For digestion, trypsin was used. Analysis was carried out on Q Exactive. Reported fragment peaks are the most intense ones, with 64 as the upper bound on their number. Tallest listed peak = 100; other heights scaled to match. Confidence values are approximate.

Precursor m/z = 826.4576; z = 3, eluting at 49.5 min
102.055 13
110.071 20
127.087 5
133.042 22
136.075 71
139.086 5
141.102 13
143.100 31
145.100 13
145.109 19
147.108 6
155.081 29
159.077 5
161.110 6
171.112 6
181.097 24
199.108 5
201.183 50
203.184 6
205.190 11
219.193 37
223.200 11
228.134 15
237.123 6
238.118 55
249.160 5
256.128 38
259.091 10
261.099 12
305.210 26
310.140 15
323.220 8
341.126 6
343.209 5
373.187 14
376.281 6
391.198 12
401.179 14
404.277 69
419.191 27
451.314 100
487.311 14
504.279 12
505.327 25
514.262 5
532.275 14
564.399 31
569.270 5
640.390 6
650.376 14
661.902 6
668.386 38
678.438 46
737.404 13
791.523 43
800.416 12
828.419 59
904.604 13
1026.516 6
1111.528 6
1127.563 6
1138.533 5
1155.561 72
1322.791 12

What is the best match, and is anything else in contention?
[+304.2054]-VTYC[+57.0215]PTEPGTYIINIK[+304.2054], 99%

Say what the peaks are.
102.055	E immonium
127.087	PG-28 internal
133.042	C(cam) immonium
136.075	Y immonium
155.081	PG internal
159.077	GT internal
171.112	PT-28 internal
181.097	PT-18 internal
199.108	PT internal
228.134	IN internal
238.118	PGT-18 internal
256.128	PGT internal
305.210	intact tag
376.281	a1
404.277	b1
419.191	PGTY internal
451.314	y1
487.311	b2-18
504.279	YIIN internal
505.327	b2
532.275	PGTYI internal
564.399	y2
640.390	a3
650.376	b3-18
661.902	y9^2+
668.386	b3
678.438	y3
791.523	y4
800.416	a4
828.419	b4
904.604	y5
1026.516	b6
1127.563	a7
1155.561	b7
1322.791	y9

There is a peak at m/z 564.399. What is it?
m/z 564.399 = y2; the last 2 residues (IK), charge 1+.

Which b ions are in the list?
b1, b2, b3, b4, b6 and b7.